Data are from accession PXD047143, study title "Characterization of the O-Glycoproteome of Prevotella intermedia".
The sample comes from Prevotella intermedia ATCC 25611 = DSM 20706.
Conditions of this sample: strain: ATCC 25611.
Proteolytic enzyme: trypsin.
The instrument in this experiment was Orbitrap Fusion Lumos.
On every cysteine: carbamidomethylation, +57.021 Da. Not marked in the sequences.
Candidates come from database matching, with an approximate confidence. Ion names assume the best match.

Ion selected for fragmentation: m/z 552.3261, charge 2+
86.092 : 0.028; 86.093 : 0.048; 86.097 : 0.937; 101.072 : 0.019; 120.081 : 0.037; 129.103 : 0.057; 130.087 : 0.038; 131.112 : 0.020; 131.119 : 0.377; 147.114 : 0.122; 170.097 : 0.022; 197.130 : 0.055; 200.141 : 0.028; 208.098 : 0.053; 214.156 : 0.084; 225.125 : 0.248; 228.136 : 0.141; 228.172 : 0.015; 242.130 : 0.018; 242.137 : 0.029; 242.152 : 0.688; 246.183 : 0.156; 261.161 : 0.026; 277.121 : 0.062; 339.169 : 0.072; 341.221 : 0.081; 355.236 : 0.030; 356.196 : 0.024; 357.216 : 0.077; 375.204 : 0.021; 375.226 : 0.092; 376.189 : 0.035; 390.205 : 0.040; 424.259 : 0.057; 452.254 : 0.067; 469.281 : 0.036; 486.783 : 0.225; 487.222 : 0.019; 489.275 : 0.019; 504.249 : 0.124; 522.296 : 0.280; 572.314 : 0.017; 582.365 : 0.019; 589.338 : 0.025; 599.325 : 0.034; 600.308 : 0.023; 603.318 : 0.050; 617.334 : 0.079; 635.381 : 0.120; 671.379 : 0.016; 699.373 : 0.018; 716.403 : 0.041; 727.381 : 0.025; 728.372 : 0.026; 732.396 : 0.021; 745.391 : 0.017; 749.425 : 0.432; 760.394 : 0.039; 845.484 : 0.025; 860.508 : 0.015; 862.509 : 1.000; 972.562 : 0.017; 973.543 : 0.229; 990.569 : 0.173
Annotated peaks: [(86.097, "imm L/I"), (101.072, "imm Q"), (120.081, "imm F"), (129.103, "y1-H2O"), (130.087, "y1-NH3"), (147.114, "y1"), (200.141, "internal IN-CO"), (214.156, "a2"), (225.125, "b2-NH3"), (228.136, "internal IN"), (228.172, "y2-H2O"), (242.152, "b2"), (246.183, "y2"), (261.161, "internal IF"), (277.121, "internal FE"), (341.221, "internal INI"), (355.236, "b3"), (356.196, "internal QIN"), (357.216, "y3-H2O"), (375.204, "internal NIF"), (375.226, "y3"), (376.189, "internal FEV"), (390.205, "internal IFE"), (452.254, "b4-NH3"), (469.281, "b4"), (486.783, "y8-H2O 2+"), (489.275, "internal IFEV"), (504.249, "internal NIFE"), (522.296, "y4"), (582.365, "b5"), (635.381, "y5"), (732.396, "y6-NH3"), (749.425, "y6"), (845.484, "y7-NH3"), (862.509, "y7"), (972.562, "y8-H2O"), (973.543, "y8-NH3"), (990.569, "y8")]
Assignment: IQINIFEVK (99%)
PTMs: none; Theoretical neutral mass: 1102.6386 Da; Backbone bonds with an ion: 8 of 8; Neutral mass: 1102.638 Da; Residues whose order the peaks leave open: none